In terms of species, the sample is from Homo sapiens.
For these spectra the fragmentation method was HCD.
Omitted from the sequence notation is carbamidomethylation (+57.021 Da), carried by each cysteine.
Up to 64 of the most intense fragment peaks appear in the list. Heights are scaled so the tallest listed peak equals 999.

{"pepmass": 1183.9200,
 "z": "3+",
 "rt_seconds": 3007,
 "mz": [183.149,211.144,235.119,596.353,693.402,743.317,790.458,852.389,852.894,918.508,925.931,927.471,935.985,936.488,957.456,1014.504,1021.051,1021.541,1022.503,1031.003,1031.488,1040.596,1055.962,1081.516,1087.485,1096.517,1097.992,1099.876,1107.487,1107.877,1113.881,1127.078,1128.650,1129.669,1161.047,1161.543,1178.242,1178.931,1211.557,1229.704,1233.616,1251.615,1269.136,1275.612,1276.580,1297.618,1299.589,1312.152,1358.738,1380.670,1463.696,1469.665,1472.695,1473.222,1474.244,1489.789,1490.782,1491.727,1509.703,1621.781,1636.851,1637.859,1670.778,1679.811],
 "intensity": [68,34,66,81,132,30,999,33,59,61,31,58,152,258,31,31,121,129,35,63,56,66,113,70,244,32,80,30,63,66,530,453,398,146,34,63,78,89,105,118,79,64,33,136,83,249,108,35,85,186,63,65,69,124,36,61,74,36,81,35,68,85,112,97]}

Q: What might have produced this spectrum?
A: PLPGPGSPSHSAPDPDGLPHFMETPLQPPPPVQR
Confidence: near certain, 99%

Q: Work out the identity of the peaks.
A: y5 = 596.353, y6 = 693.402, y7 = 790.458, y8 = 918.508, y10 = 1128.650, y11 = 1229.704, y12 = 1358.738, y13 = 1489.789, y14 = 1636.851, y16²⁺ = 935.985, y18²⁺ = 1021.051, y20²⁺ = 1127.078, y24²⁺ = 1312.152, y31²⁺ = 1621.781, y32³⁺ = 1113.881, b2 = 211.144, b10 = 927.471, b11 = 1014.504, b14 = 1297.618, b16 = 1509.703, b18 = 1679.811, b20²⁺ = 957.456, b21²⁺ = 1031.003, b22²⁺ = 1096.517, b23²⁺ = 1161.047, b24²⁺ = 1211.557, b27²⁺ = 1380.670, y27-H2O²⁺ = 1463.696, a2 = 183.149, parent-NH3³⁺ = 1178.242, int PH = 235.119, int PHFMET = 743.317, y16²⁺ iso1 = 936.488, b23²⁺ iso1 = 1161.543, y13 iso1 = 1490.782, y14 iso1 = 1637.859